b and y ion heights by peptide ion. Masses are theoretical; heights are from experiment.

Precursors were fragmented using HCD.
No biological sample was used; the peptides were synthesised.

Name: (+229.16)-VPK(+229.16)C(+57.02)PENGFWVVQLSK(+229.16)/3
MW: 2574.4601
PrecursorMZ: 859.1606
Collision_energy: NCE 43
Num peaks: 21
329.239 100 b1
376.276 52 y1
392.278 6 b3^2
402.263 3 y5^2
463.308 87 y2
472.294 22 b4^2
576.392 52 y3
585.341 18 b6^2
642.363 28 b7^2
670.873 47 b8^2
704.450 35 y4
744.408 34 b9^2
783.549 5 b3
803.519 34 y5
837.447 13 b10^2
886.982 4 b11^2
902.587 13 y6
943.580 3 b4
1088.667 4 y7
1169.675 2 b6
1340.740 2 b8

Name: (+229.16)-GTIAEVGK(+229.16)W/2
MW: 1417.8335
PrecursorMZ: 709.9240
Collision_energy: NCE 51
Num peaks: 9
287.192 46 b1
388.239 100 b2
501.323 57 b3
562.355 5 y2
572.361 49 b4
619.377 8 y3
701.403 27 b5
718.445 2 y4
800.472 2 b6

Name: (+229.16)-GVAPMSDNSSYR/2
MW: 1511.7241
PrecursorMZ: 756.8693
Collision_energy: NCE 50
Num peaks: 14
175.119 48 y1
287.192 100 b1
338.182 10 y2
386.260 67 b2
425.214 5 y3
457.297 73 b3
512.246 4 y4
554.350 5 b4
626.289 14 y5
685.390 5 b5
772.422 1 b6
828.348 1 y7
887.449 3 b7
1056.442 1 y9

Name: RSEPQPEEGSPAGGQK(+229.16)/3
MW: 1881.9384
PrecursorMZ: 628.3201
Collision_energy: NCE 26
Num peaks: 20
309.692 4 y4^2
373.183 8 b3
376.276 28 y1
393.737 100 y6^2
437.253 8 y7^2
465.764 4 y8^2
504.334 10 y2
549.247 8 b10^2
561.356 20 y3
597.773 4 b11^2
598.294 68 b5
618.377 55 y4
643.333 7 y11^2
689.414 20 y5
786.467 40 y6
824.390 9 b7
930.521 5 y8
953.432 6 b8
1010.454 11 b9
1097.486 38 b10

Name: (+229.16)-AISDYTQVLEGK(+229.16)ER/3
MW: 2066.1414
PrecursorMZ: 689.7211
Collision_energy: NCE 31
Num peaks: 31
175.119 27 y1
301.207 18 b1
304.162 2 y2
359.724 50 y4^2
414.291 13 b2
424.245 6 y5^2
480.787 9 y6^2
501.323 4 b3
530.322 10 y7^2
594.351 9 y8^2
616.350 60 b4
644.875 9 y9^2
661.419 3 y3
718.441 16 y4
726.406 100 y10^2
779.414 25 b5
783.920 6 y11^2
827.436 40 y12^2
847.484 20 y5
880.461 18 b6
882.501 7 b12^2
883.978 42 y13^2
947.022 64 b13^2
960.568 29 y6
1008.520 29 b7
1059.636 12 y7
1107.588 16 b8
1187.695 6 y8
1220.672 10 b9
1349.715 19 b10
1653.865 2 y12

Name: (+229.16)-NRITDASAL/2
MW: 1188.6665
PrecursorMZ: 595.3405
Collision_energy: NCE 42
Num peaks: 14
132.102 19 y1
203.139 12 y2
344.213 3 b1
357.727 5 b4^2
415.240 100 b5^2
450.759 14 b6^2
494.275 28 b7^2
500.314 3 b2
529.793 8 b8^2
714.446 1 b4
829.473 13 b5
846.468 1 y8
900.510 3 b6
987.542 4 b7

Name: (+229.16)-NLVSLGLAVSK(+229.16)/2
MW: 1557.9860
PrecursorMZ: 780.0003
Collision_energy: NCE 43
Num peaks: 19
344.213 100 b1
376.276 26 y1
457.297 76 b2
463.308 43 y2
556.366 39 b3
562.376 17 y3
633.413 16 y4
643.398 29 b4
746.497 5 y5
756.482 7 b5
803.519 15 y6
813.503 20 b6
916.603 5 y7
926.587 9 b7
997.624 6 b8
1003.635 8 y8
1096.693 2 b9
1102.703 3 y9
1215.787 1 y10

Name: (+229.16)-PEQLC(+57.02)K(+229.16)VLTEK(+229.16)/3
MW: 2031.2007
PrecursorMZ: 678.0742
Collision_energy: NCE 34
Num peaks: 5
376.276 100 y1
606.366 100 y3
607.852 100 b6^2
657.386 100 b7^2
719.450 100 y4

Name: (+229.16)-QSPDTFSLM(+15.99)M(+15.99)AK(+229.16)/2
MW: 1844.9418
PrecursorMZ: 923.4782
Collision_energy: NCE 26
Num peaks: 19
358.229 75 b1
376.276 38 y1
445.261 88 b2
447.313 19 y2
594.348 12 y3
657.341 100 b4
741.384 6 y4
744.867 12 y11^2
758.388 12 b5
905.457 25 b6
941.500 12 y6
992.489 12 b7
1088.568 6 y7
1105.573 12 b8
1189.616 38 y8
1252.608 6 b9
1401.696 31 y10
1470.681 6 b11
1488.728 19 y11

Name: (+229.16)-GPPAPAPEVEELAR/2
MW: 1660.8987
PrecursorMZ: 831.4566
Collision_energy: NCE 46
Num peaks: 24
175.119 67 y1
246.156 12 y2
287.192 100 b1
359.240 28 y3
384.244 43 b2
423.222 2 y7^2
471.748 4 y8^2
481.297 5 b3
488.283 28 y4
552.334 63 b4
617.325 9 y5
649.387 4 b5
716.394 23 y6
720.424 36 b6
845.436 7 y7
942.489 23 y8
946.520 9 b8
1013.526 7 y9
1110.579 19 y10
1174.631 1 b10
1181.616 5 y11
1278.669 9 y12
1375.722 4 y13
1487.794 2 b13

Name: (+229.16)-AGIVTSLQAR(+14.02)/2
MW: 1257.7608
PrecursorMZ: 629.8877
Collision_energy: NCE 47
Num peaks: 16
189.135 90 y1
260.172 9 y2
301.207 32 b1
358.229 68 b2
388.230 3 y3
471.313 100 b3
501.314 4 y4
570.381 48 b4
588.346 6 y5
671.429 29 b5
689.394 7 y6
758.461 31 b6
788.462 6 y7
871.545 4 b7
958.568 5 y9
999.604 2 b8

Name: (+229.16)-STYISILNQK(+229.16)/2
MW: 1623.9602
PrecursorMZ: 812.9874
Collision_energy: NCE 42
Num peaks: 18
317.202 48 b1
376.276 53 y1
418.250 67 b2
504.334 32 y2
581.313 100 b3
618.377 43 y3
694.397 55 b4
731.461 30 y4
781.429 77 b5
844.545 9 y5
894.513 20 b6
931.577 23 y6
1007.597 9 b7
1044.661 6 y7
1121.640 6 b8
1207.725 3 y8
1249.699 3 b9
1308.772 2 y9

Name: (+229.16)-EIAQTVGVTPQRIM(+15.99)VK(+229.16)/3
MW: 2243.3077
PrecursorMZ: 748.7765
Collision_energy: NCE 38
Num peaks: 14
359.213 100 b1
376.276 42 y1
472.297 53 b2
475.344 21 y2
543.334 37 b3
687.410 5 y10^2
735.464 5 y4
772.440 32 b5
871.509 16 b6
887.016 5 y14^2
928.530 32 b7
943.558 5 y15^2
1027.599 16 b8
1128.646 11 b9